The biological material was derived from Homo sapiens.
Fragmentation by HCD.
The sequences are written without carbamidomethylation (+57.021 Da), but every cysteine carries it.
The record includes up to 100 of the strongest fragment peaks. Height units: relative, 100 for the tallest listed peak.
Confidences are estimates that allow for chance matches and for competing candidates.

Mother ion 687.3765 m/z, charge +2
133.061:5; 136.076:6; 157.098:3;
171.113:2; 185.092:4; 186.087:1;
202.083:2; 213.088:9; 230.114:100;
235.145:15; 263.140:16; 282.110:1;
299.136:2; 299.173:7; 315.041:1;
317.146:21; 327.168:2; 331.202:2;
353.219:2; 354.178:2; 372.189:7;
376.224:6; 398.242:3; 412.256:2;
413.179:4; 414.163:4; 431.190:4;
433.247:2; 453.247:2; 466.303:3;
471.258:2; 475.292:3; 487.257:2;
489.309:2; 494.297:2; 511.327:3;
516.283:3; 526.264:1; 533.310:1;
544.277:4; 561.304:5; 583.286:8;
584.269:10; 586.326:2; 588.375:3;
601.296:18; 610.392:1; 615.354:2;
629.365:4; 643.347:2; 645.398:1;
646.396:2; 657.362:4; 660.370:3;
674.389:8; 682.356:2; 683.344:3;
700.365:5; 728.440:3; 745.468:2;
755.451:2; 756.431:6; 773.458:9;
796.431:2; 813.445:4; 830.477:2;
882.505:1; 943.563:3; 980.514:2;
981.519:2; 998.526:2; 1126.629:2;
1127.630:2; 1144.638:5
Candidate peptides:
  YVLGQLVGLNSPN	confident
Mods: none
Elemental formula: C62H100N16O19
Precursor mass error: +2.5 ppm
Cleavages seen: 11 of 12
Organism: Homo sapiens
Order not fixed by the main ion series: Y1-V2
Peaks accounted for:
133.061,y1
136.076,immonium Y
157.098,VG internal
171.113,LG internal
185.092,SP internal
186.087,GQ internal
202.083,NS internal
213.088,y2-NH3
230.114,y2
235.145,a2
263.140,b2
299.136,y3-H2O
299.173,LGQ internal
317.146,y3
372.189,GLNS internal
376.224,b3
398.242,VLGQ internal
412.256,LGQL internal
413.179,y4-H2O
414.163,y4-NH3
431.190,y4
433.247,b4
526.264,y5-H2O
533.310,a5
544.277,y5
561.304,b5
583.286,y6-H2O
584.269,y6-NH3
601.296,y6
646.396,a6
657.362,b6-NH3
674.389,b6
682.356,y7-H2O
683.344,y7-NH3
700.365,y7
755.451,b7-H2O
756.431,b7-NH3
773.458,b7
813.445,y8
830.477,b8
943.563,b9
980.514,y10-H2O
981.519,y10-H2O iso1
998.526,y10
1126.629,b11-H2O
1144.638,b11